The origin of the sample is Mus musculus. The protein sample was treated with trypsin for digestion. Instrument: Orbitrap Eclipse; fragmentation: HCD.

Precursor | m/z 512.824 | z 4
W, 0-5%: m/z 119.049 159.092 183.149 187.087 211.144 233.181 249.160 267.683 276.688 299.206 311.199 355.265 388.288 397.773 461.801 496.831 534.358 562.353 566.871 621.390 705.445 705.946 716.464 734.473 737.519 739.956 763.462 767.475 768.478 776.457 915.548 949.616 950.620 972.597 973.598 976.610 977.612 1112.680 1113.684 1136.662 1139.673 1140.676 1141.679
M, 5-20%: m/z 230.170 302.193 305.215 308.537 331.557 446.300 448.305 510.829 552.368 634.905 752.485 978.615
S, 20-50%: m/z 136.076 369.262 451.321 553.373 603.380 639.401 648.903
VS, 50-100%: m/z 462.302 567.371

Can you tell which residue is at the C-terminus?
It is lysine (K).

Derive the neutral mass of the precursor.
M = (m/z − 1.00728) × 4 = 2047.267 Da.

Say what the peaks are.
451.321 → y(1)
552.368 → y(2)
276.688 → y(2)++
639.401 → y(3)
752.485 → y(4)
915.548 → y(5)
737.519 → b(1)
369.262 → b(1)++
462.302 → b(2)++
510.829 → b(3)++
567.371 → b(4)++
648.903 → b(5)++
705.445 → b(6)++
534.358 → y(2)-H2O
267.683 → y(2)-H2O++
621.390 → y(3)-H2O
311.199 → y(3)-H2O++
734.473 → y(4)-H2O
739.956 → b(7)-H2O++
183.149 → internal-PL-CO
211.144 → internal-PL
136.076 → imm Y
159.092 → imm W
305.215 → intact tag
705.946 → b(6)++ 13C

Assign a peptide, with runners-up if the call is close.
(tmtpro)-K(tmtpro)WPLYLSTK(tmtpro)
Assignment confidence: 0.99